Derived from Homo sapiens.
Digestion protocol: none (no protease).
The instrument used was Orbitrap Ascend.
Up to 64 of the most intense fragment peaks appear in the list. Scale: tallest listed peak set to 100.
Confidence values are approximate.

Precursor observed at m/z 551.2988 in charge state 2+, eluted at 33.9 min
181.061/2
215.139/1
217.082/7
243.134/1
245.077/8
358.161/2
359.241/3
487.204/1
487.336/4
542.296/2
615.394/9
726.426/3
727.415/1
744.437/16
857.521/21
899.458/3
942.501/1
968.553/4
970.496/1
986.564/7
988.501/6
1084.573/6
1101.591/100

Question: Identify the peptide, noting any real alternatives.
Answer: DELEQKRAL
Confidence: 0.99
Other candidates: none in contention

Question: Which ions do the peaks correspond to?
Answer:
215.139	internal EL-CO
217.082	a2
243.134	internal EL
245.077	b2
358.161	b3
359.241	y3
487.204	b4
487.336	y4
542.296	prec-H2O++
615.394	y5
726.426	y6-H2O
727.415	y6-NH3
744.437	y6
857.521	y7
899.458	b7
942.501	a8
968.553	y8-H2O
970.496	b8
986.564	y8
1101.591	prec

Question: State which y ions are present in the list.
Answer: y3, y4, y5, y6, y7 and y8.

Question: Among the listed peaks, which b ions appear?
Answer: b2, b3, b4, b7 and b8.

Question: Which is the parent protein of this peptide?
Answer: tRNA selenocysteine 1-associated protein 1 (TRNAU1AP, Q9NX07), residues 146 to 154.